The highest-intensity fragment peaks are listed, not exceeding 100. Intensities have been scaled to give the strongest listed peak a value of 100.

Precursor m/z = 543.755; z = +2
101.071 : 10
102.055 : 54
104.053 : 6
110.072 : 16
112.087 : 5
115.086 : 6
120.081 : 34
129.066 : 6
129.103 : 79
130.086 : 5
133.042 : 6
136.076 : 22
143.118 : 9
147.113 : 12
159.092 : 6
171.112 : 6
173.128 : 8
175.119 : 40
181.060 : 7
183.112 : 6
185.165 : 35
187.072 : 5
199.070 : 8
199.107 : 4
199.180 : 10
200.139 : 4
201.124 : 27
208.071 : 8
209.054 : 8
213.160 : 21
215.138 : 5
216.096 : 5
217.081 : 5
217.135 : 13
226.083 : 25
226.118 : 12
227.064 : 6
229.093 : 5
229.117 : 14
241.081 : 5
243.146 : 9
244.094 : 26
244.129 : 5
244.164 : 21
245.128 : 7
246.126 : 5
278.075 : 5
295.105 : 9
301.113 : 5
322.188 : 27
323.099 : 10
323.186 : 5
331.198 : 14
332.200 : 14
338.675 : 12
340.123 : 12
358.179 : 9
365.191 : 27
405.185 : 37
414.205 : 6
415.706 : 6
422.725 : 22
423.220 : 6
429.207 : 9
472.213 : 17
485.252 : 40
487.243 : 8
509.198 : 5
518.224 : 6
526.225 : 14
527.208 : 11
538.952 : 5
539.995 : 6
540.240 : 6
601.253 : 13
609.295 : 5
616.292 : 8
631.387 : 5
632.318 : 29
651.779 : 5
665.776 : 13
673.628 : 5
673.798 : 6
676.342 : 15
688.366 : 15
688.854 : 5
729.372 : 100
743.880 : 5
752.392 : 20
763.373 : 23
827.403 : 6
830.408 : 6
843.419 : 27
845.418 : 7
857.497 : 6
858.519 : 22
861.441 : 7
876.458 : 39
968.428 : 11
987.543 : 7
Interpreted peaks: 175.119 is y(1)+; 322.188 is y(2)+; 485.252 is y(3)+; 632.318 is y(4)+; 729.372 is y(5)+; 365.191 is y(5)++; 843.419 is y(6)+; 244.094 is b(2)+; 226.083 is b(2)-H2O+; 227.064 is b(2)-NH3+; 340.123 is b(3)-H2O+; 102.055 is a(1)+; 216.096 is a(2)+; 112.087 is immonium R-NH3; 120.081 is immonium F; 136.076 is immonium Y
Proposed peptides:
- ENNPFYFR: 0.99
Modifications: none
Molecular formula: C51H67N13O14
Matched intensity: 34%
Cleavages seen: 6 of 7

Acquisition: Sample conditions: material: tempeh; extract: SDS lysate, S-Trap tryptic peptides. Peptides were generated by digestion with trypsin. Measured on Orbitrap Exploris 480 (HCD).